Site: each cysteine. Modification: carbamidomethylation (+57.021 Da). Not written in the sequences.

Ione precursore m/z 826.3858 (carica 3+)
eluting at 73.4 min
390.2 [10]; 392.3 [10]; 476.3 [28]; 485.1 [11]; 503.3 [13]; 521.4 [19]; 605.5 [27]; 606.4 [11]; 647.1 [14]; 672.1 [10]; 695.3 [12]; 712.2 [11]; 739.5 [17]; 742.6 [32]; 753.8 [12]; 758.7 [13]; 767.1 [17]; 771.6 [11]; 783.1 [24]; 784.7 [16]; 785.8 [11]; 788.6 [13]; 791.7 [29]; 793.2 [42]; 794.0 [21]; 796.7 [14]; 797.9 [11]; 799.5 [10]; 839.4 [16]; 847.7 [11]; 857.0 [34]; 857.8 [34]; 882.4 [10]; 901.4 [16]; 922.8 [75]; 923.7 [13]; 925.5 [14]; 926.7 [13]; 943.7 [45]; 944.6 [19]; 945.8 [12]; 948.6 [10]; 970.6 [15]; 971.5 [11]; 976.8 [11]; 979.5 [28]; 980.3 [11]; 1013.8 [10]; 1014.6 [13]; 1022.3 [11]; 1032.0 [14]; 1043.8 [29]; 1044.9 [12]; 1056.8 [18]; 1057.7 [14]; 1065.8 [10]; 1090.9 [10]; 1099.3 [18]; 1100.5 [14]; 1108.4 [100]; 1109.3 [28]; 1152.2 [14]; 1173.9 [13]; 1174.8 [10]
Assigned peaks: 605.5 (y5), 742.6 (y6 +H), 943.7 (y8 +SN), 1056.8 (y9 +I), 793.2 (y13++), 857.0 (y14++ +K), 922.8 (y15++ +M), 1043.8 (y17++ +EI), 1108.4 (y18++ +E), 1173.9 (y19++ +M), 392.3 (b3 +MME), 521.4 (b4 +E), 1152.2 (b19++), 503.3 (b4-H2O), 606.4 (y5 isotope), 944.6 (y8 isotope), 1057.7 (y9 isotope)
First choice: MMEEIMKYETLISNHESTIR plus a sodium ion in place of a proton (+21.982 Da), site not determined
Reliability: strong, 90%
Not ruled out: none

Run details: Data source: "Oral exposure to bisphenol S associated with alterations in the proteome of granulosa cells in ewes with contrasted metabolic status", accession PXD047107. The sample was taken from Ovis aries. The study examines how chronic oral bisphenol S exposure (0 or 50 µg/kg/day) affects the granulosa cell proteome of ewes on restricted or well-fed diets, in a 2x2 design with 4 pooled biological replicates per group. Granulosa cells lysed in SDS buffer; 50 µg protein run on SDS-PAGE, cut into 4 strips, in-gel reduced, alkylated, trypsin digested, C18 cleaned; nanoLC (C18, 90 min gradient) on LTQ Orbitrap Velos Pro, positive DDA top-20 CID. The sample: strain: Ile-de-France; material: granulosa cells from preovulatory follicles; fraction: gel band 1. Proteins were proteolysed with trypsin. The peptides were measured on LTQ Orbitrap Velos. Fragment m/z values are accurate only to about 0.5.